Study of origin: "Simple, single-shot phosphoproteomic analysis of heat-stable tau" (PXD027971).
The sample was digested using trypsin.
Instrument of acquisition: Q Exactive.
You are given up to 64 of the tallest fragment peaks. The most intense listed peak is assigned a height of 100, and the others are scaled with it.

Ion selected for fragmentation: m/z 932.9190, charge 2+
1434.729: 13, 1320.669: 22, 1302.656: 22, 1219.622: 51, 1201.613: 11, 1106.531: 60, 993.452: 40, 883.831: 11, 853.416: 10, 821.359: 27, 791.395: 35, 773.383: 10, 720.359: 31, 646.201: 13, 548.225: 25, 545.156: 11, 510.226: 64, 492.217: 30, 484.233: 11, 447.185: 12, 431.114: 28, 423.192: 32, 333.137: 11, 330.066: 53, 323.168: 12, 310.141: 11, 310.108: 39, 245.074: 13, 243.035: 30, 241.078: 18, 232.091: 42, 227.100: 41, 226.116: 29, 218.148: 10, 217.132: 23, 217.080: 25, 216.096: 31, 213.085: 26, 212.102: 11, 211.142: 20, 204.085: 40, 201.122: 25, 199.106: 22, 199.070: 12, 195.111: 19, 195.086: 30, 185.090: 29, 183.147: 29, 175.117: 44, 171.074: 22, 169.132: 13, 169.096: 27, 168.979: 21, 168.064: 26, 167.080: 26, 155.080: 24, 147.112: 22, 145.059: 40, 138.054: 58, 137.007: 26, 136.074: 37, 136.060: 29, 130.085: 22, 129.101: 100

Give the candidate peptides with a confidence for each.
  GHDLSPLASDILTNTSGS[+79.9663] (0.90)
  GHDLSPLASDILTNTS[+79.9663]GS (0.05)

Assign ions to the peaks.
y2-98 (145.06) | int(SP-18) (167.08) | int(PL-28) (183.15) | int(SP) (185.09) | b2 (195.09) | int(LS) (201.12) | int(PL) (211.14) | int(TN) (216.10) | y3-98 (232.09) | y2 (243.04) | b3 (310.11) | y3 (330.07) | y4-98 (333.14) | b4 (423.19) | y4 (431.11) | y5-98 (447.19) | int(PLASD) (484.23) | b5-18 (492.22) | b5 (510.23) | y5 (545.16) | y6-98 (548.23) | y6 (646.20) | b7 (720.36) | b8-18 (773.38) | b8 (791.40) | b10 (993.45) | b11 (1106.53) | b12-18 (1201.61) | b12 (1219.62) | b13-18 (1302.66) | b13 (1320.67)

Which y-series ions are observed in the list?
y2, y3, y4, y5 and y6.

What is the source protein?
Microtubule-associated protein 2 (Map2, P15146, Rattus norvegicus), residues 724 to 741 (not unique: other genes encoding it, 2).

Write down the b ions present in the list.
b2, b3, b4, b5, b7, b8, b10, b11, b12 and b13.

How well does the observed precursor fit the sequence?
Since the calculated m/z is 932.9199, the error works out to -0.9 ppm.